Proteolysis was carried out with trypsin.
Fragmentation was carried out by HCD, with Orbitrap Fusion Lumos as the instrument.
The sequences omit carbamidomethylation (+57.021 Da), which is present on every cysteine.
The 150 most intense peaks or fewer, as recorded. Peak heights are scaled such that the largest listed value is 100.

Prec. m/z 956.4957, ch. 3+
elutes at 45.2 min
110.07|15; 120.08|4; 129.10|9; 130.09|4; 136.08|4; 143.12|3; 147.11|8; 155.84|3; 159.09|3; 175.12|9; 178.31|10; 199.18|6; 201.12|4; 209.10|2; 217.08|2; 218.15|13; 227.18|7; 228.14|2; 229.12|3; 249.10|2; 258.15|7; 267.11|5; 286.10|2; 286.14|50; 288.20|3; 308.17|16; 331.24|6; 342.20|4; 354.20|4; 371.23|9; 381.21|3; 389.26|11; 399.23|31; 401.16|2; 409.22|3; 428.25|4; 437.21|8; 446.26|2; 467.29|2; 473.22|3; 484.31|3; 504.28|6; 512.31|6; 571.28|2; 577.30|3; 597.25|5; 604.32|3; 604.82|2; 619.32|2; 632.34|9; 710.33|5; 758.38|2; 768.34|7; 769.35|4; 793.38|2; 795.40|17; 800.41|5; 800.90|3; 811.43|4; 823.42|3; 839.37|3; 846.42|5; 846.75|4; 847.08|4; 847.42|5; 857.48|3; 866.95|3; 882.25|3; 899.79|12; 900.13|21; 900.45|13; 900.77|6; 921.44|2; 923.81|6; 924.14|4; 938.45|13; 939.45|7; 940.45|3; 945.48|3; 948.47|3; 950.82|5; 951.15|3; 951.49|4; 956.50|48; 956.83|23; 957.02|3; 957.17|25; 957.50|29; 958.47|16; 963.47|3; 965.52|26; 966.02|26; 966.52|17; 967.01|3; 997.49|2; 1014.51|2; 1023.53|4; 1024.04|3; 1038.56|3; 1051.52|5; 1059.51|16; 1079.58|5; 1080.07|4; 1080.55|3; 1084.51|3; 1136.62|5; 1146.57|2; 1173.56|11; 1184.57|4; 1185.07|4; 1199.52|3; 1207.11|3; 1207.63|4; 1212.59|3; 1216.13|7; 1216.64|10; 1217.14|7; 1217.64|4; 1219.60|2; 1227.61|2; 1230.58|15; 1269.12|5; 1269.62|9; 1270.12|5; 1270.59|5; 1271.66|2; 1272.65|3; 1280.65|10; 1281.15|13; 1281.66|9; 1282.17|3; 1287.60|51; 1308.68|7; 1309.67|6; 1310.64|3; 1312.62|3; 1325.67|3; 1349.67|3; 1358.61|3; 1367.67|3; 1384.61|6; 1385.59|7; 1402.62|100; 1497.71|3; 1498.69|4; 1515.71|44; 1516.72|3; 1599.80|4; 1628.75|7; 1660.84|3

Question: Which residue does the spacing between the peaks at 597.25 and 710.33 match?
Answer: Between the peaks lies a gap of 113.08, matching leucine or isoleucine (L/I), for which the residue mass is 113.08.

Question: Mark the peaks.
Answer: [(147.11, "y1 +K"), (218.15, "y2 +A"), (331.24, "y3 +I"), (446.26, "y4 +D"), (577.30, "y5 +M"), (793.38, "y7 +SE"), (963.47, "y9 +GI"), (1660.84, "y15"), (965.52, "y17++ +IR"), (1079.58, "y19++ +LD"), (1216.13, "y21++ +CI"), (1280.65, "y22++ +E"), (899.79, "y23+++ +H"), (308.17, "b3 +VAH"), (437.21, "b4 +E"), (597.25, "b5 +C"), (710.33, "b6 +I"), (823.42, "b7 +L"), (938.45, "b8 +D"), (1051.52, "b9 +I"), (1207.63, "b10 +R"), (604.32, "b10++"), (1269.12, "b22++"), (1325.67, "b23++ +I"), (129.10, "y1-H2O"), (130.09, "y1-NH3"), (201.12, "y2-NH3"), (428.25, "y4-H2O"), (945.48, "y9-H2O"), (1014.51, "y18-NH3++"), (1207.11, "y21-H2O++"), (1271.66, "y22-H2O++"), (143.12, "a2"), (409.22, "a4"), (1023.53, "a9"), (950.82, "parent-NH3+++"), (956.50, "parent+++"), (258.15, "internal-GIS"), (342.20, "internal-ILD"), (371.23, "internal-LKE"), (110.07, "imm H"), (604.82, "b10++ isotope"), (900.13, "y23+++ isotope"), (900.45, "y23+++ 2nd isotope"), (939.45, "b8 isotope"), (940.45, "b8 2nd isotope"), (956.83, "parent+++ isotope"), (966.02, "y17++ isotope"), (966.52, "y17++ 2nd isotope"), (1216.64, "y21++ isotope"), (1217.14, "y21++ 2nd isotope"), (1217.64, "y21++ 3rd isotope"), (1269.62, "b22++ isotope"), (1270.12, "b22++ 2nd isotope"), (1281.15, "y22++ isotope"), (1281.66, "y22++ 2nd isotope")]

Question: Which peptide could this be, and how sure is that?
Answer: VAHECILDIRPLKEETGISEMDIAK 99%
Likely interfering peptide: GDILIDGGNTYYQDTIR, charge 2, m/z 957.47; its peaks: y1 175.12, b3 286.14, y2 288.20, b4 399.23, y4 504.28, b5 512.31, y5 632.34, y6 795.40, y7 958.47, y8 1059.51, y9 1173.56, y10 1230.58, y11 1287.60, y12 1402.62, y13 1515.71